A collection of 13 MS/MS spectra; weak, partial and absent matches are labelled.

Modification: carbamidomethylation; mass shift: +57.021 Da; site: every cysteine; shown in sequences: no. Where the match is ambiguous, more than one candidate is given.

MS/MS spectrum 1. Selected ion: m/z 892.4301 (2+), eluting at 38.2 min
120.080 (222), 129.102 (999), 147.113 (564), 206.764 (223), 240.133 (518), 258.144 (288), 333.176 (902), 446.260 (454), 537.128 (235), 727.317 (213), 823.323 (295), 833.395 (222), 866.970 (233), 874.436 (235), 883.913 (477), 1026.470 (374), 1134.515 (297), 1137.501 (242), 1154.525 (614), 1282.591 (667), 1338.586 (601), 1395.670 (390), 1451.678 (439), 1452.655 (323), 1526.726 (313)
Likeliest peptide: KEMLQQCFCIIGEK [99%]
Theoretical neutral mass: 1782.8467 Da
Precursor neutral mass: 1782.846 Da
Interpreted peaks: 129.102 y(1)-H2O | 333.176 y(3) | 1282.591 y(10) | 1154.525 y(9) | 1338.586 b(10) | 147.113 y(1) | 240.133 b(2)-H2O | 883.913 precursor-NH3++ | 446.260 y(4) | 1451.678 b(11) | 1395.670 y(11) | 1026.470 y(8) | 1526.726 y(12) | 258.144 b(2) | 1137.501 y(9)-NH3 | 120.080 F immonium

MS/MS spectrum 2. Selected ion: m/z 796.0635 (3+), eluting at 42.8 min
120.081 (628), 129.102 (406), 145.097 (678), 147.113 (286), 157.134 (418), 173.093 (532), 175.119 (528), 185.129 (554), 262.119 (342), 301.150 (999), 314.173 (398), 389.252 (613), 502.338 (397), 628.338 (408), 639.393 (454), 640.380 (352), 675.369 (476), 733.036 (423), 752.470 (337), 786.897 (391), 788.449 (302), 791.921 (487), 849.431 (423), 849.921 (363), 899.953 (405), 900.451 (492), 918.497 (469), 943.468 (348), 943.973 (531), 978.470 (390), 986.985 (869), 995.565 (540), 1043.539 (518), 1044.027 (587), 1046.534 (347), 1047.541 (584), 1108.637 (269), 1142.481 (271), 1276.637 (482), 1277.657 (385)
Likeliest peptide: TAQLSSTDSTDGNLNELHITIR [99%]
Theoretical neutral mass: 2385.1772 Da
Precursor neutral mass: 2385.169 Da
Interpreted peaks: 301.150 b(3) | 986.985 y(18)++ | 145.097 a(2) | 389.252 y(3) | 995.565 y(8) | 173.093 b(2) | 943.973 y(17)++ iso1 | 175.119 y(1) | 1043.539 y(19)++ | 900.451 y(16)++ iso1 | 791.921 y(14)++ | 639.393 y(5) | 849.431 y(15)++ | 899.953 y(16)++ | 502.338 y(4) | 978.470 y(18)-NH3++ | 943.468 y(17)++ | 752.470 y(6) | 1108.637 y(9)

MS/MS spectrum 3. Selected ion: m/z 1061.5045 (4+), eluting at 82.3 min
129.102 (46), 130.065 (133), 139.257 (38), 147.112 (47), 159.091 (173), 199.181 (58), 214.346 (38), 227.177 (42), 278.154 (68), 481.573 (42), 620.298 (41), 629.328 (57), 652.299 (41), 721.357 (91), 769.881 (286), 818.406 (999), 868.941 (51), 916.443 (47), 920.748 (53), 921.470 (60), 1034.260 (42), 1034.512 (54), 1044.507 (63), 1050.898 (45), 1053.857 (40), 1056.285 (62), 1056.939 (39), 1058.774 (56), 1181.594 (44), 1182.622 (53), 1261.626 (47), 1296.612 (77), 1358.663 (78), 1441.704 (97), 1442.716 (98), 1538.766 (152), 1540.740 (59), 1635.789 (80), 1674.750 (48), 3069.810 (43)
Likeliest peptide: LLWSEWTGASLAYYCHPPTSWTPPPYFNESIVVDMK [90%]
Theoretical neutral mass: 4241.9907 Da
Precursor neutral mass: 4241.989 Da
Interpreted peaks: 818.406 y(14)++ | 769.881 y(13)++ | 159.091 W immonium | 1538.766 y(13) | 1442.716 y(12) iso1 | 1441.704 y(12) | 721.357 y(12)++ | 1635.789 y(14) | 278.154 y(2) | 1044.507 b(9) | 199.181 a(2) | 629.328 b(5) | 1034.512 y(9) | 868.941 y(15)++ | 147.112 y(1) | 916.443 b(7) | 129.102 y(1)-H2O | 1181.594 y(10) | 227.177 b(2)

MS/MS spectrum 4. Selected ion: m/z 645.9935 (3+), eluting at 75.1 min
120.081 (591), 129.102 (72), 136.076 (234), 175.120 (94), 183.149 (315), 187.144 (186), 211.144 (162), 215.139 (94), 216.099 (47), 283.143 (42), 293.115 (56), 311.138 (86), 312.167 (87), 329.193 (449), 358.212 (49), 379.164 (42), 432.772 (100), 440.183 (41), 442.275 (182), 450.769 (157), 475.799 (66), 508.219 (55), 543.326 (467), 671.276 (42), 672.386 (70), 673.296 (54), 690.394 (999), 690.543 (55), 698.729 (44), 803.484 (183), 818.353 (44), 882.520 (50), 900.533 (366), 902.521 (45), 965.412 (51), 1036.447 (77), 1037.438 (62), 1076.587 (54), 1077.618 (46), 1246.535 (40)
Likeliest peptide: FSQYFYEAPIFTIPGR [99%]
Theoretical neutral mass: 1934.9567 Da
Precursor neutral mass: 1934.959 Da
Interpreted peaks: 690.394 y(6) | 120.081 F immonium | 543.326 y(5) | 329.193 y(3) | 900.533 y(8) | 183.149 int. PI-CO | 136.076 Y immonium | 187.144 int. TI-CO | 803.484 y(7) | 442.275 y(4) | 211.144 int. PI | 450.769 y(8)++ | 175.120 y(1) | 215.139 int. TI | 312.167 y(3)-NH3 | 311.138 int. YF | 1036.447 b(8) | 672.386 y(6)-H2O | 293.115 int. YE | 508.219 b(4)-H2O | 673.296 b(5) | 965.412 b(7) | 882.520 y(8)-H2O | 358.212 int. PIF | 216.099 int. SQ | 818.353 b(6)-H2O | 379.164 int. SQY | 283.143 int. YF-CO | 440.183 int. FYE

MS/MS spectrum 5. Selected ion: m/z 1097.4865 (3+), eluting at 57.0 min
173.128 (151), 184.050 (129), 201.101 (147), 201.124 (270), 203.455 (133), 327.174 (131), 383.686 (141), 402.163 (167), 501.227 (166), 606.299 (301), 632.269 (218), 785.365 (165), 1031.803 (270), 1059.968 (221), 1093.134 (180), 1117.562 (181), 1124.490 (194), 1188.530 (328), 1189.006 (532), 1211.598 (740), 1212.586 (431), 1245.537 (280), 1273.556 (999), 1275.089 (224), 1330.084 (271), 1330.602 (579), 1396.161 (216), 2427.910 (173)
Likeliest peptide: VTGNEMLGLEEGDLEDDFDPAQHDQLM[Oxidation]QK [60%]
Precursor neutral mass: 3289.438 Da
Interpreted peaks: 1273.556 y(22)++ | 1211.598 y(10) | 606.299 y(10)++ | 1330.084 y(23)++ | 201.124 b(2) | 632.269 b(6) | 402.163 int. TGNE | 501.227 b(5) | 785.365 b(8)-NH3 | 173.128 a(2)

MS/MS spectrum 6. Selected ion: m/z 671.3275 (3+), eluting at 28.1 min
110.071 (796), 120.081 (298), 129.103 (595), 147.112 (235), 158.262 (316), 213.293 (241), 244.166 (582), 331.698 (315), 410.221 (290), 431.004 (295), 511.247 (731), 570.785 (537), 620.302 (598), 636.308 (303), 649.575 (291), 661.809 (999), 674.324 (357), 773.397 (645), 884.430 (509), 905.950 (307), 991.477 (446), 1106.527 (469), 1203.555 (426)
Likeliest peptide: RPLWHESDFAVDNVGNR [90%]
Theoretical neutral mass: 2010.9660 Da
Precursor neutral mass: 2010.961 Da
Interpreted peaks: 661.809 y(12)++ | 110.071 H immonium | 511.247 b(8)++ | 773.397 y(7) | 620.302 b(10)++ | 1106.527 y(10) | 674.324 y(6) | 120.081 F immonium | 410.221 b(6)++

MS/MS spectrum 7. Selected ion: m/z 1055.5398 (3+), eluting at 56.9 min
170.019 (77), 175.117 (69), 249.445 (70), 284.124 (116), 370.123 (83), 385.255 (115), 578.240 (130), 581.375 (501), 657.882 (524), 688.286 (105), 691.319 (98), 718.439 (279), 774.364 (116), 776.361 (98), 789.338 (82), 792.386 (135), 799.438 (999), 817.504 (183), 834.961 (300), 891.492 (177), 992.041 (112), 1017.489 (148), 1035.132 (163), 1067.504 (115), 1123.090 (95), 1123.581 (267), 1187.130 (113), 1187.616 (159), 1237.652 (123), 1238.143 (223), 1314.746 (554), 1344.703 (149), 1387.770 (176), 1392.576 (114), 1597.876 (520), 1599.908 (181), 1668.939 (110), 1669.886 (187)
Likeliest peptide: SSSSQTLTQFDSNIAPADPDTAIVHPVPIR [90%]
Theoretical neutral mass: 3163.5786 Da
Precursor neutral mass: 3163.598 Da
Interpreted peaks: 799.438 y(15)++ | 1314.746 y(12) | 657.882 y(12)++ | 1597.876 y(15) | 581.375 y(5) | 834.961 y(16)++ | 718.439 y(6) | 1238.143 y(23)++ iso1 | 817.504 y(7) | 891.492 y(17)++ | 1344.703 y(25)++ | 792.386 b(8) | 578.240 b(6) | 1237.652 y(23)++ | 284.124 int. PAD | 774.364 b(8)-H2O | 385.255 y(3) | 1067.504 b(10) | 1187.130 y(22)++ | 992.041 y(19)++ | 1668.939 y(16) | 691.319 b(7) | 1123.090 y(21)++ | 175.117 y(1)

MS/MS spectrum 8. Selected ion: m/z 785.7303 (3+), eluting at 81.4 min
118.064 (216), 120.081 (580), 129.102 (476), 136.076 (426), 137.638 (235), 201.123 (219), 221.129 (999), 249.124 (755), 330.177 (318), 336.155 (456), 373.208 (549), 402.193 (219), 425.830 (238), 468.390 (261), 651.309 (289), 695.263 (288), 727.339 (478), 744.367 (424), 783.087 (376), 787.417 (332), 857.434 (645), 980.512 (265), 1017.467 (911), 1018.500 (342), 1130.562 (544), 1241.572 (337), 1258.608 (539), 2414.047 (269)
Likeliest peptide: TFSPAFFSLVQLCLQQDPEK [90%]
Theoretical neutral mass: 2354.1617 Da
Precursor neutral mass: 2354.169 Da
Interpreted peaks: 221.129 a(2) | 1017.467 y(8) | 249.124 b(2) | 857.434 y(7) | 120.081 F immonium | 373.208 y(3) | 1258.608 y(10) | 129.102 y(1)-H2O | 336.155 b(3) | 1241.572 y(10)-NH3 | 651.309 b(6) | 201.123 int. SL

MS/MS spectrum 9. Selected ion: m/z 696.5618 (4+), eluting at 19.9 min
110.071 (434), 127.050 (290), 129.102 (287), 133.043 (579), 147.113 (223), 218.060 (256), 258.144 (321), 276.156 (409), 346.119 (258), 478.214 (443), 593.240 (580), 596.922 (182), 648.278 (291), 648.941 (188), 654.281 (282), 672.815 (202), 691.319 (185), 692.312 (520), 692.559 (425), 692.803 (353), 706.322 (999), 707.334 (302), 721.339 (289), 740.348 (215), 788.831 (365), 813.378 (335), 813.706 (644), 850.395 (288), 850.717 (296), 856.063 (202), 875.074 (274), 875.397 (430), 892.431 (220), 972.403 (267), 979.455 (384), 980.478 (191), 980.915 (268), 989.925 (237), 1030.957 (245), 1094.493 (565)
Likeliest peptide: CGQGYHQLCHTPHIDSSVIDSDEK [99%]
Theoretical neutral mass: 2782.2075 Da
Precursor neutral mass: 2782.218 Da
Interpreted peaks: 706.322 y(6) | 813.706 y(21)+++ iso1 | 593.240 y(5) | 133.043 a(1) | 1094.493 y(10) | 692.312 precursor-NH3++++ | 478.214 y(4) | 110.071 H immonium | 875.397 y(8)-NH3 | 692.559 precursor-NH3++++ iso1 | 276.156 y(2) | 979.455 y(9) | 788.831 b(13)++ | 813.378 y(21)+++ | 258.144 y(2)-H2O | 721.339 y(13)++ | 129.102 y(1)-H2O | 875.074 y(23)+++ | 980.915 b(17)-H2O++ | 346.119 b(3) | 218.060 b(2) | 1030.957 b(18)-NH3++ | 989.925 b(17)++ | 147.113 y(1) | 892.431 y(8) | 672.815 y(12)++ | 856.063 y(22)+++

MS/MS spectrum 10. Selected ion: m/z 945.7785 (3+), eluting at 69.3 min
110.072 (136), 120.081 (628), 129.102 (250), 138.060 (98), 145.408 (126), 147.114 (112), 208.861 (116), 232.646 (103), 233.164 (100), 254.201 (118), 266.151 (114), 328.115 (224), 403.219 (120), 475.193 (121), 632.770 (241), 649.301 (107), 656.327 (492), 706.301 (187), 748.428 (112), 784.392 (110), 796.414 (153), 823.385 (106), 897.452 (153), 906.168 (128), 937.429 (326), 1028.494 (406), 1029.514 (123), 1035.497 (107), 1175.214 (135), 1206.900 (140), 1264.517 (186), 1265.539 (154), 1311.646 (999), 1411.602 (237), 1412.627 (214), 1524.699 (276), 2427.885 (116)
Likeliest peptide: KTFESTENPDDFLPSVMTCVNYLK [90%]
Theoretical neutral mass: 2834.3143 Da
Precursor neutral mass: 2834.314 Da
Interpreted peaks: 1311.646 y(11) | 120.081 F immonium | 656.327 y(11)++ | 1028.494 y(8) | 937.429 b(8) | 1524.699 b(13) | 129.102 y(1)-H2O | 632.770 b(11)++ | 1411.602 b(12) | 328.115 int. PDD | 706.301 b(12)++ | 796.414 y(6) | 897.452 y(7) | 147.114 y(1) | 823.385 b(7)

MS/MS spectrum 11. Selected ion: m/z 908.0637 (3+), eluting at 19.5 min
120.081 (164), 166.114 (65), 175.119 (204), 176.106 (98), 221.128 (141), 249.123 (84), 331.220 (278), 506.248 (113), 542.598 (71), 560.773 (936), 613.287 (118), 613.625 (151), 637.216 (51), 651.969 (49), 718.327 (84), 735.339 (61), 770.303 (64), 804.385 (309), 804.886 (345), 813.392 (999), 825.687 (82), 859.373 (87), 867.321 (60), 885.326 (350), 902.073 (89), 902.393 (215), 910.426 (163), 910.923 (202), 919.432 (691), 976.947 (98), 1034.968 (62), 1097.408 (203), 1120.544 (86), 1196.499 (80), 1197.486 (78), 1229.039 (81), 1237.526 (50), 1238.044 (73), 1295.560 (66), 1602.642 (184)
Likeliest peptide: FTGSFDDDPDPHRDPYGEEVDRR [90%]
Theoretical neutral mass: 2721.1692 Da
Precursor neutral mass: 2721.169 Da
Interpreted peaks: 813.392 y(13)++ | 560.773 y(9)++ | 919.432 y(15)++ | 885.326 b(8) | 804.886 y(13)-NH3++ | 804.385 y(13)-H2O++ | 331.220 y(2) | 902.393 precursor-NH3+++ | 175.119 y(1) | 1097.408 b(10) | 910.923 y(15)-NH3++ | 1602.642 b(14) | 120.081 F immonium | 910.426 y(15)-H2O++ | 221.128 a(2) | 506.248 int. DPHR | 976.947 y(16)++ | 1120.544 y(9) | 718.327 int. PDPHRD | 249.123 b(2) | 166.114 y(2)++ | 770.303 b(7) | 867.321 b(8)-H2O | 1237.526 y(21)++

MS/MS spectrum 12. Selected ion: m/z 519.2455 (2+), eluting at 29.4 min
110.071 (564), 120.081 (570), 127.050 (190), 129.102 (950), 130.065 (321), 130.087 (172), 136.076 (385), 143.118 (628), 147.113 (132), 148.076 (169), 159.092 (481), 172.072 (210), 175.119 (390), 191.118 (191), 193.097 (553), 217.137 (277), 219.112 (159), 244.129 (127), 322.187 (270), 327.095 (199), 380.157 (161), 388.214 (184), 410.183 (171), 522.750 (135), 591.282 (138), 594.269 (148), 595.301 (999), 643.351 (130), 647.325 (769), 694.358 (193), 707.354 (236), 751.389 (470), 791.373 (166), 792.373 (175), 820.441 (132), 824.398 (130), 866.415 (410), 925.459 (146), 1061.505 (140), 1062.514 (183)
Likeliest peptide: GNDGVCLFR [99%]
Theoretical neutral mass: 1036.4760 Da
Precursor neutral mass: 1036.476 Da
Interpreted peaks: 595.301 y(4) | 120.081 F immonium | 751.389 y(6) | 866.415 y(7) | 175.119 y(1) | 322.187 y(2) | 172.072 b(2) | 327.095 b(4)-NH3

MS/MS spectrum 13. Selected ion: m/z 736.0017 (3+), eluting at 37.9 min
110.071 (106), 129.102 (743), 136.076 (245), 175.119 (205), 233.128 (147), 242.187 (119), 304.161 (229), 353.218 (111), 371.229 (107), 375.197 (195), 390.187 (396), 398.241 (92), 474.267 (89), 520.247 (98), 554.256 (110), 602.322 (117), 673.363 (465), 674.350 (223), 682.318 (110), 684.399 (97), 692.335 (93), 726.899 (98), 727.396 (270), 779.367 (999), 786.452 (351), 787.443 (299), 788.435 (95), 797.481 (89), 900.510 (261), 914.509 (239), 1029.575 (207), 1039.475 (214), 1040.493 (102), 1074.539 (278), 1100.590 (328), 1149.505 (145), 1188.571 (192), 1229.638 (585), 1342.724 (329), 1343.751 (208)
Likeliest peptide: YEIHTWYSSPYPQEYSR [90%]
Theoretical neutral mass: 2204.9803 Da
Precursor neutral mass: 2204.983 Da
Interpreted peaks: 779.367 y(6) | 390.187 y(6)++ | 136.076 Y immonium | 1039.475 y(8) | 175.119 y(1) | 1149.505 b(9)-H2O | 682.318 y(5) | 554.256 y(4) | 110.071 H immonium | 520.247 y(8)++

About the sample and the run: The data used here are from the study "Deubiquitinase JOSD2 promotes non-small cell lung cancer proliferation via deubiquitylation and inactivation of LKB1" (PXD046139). This sample is of Homo sapiens origin. The study asks how the deubiquitinase JOSD2 promotes non-small cell lung cancer growth, and it identifies LKB1 as a substrate whose kinase activity JOSD2 suppresses. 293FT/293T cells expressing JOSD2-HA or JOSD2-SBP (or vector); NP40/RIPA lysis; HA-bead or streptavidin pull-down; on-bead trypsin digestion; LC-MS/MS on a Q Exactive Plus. Conditions of this sample: material: cell lysate affinity pull-down. Digestion enzyme: trypsin. Fragment spectra were generated by HCD and measured on Q Exactive Plus.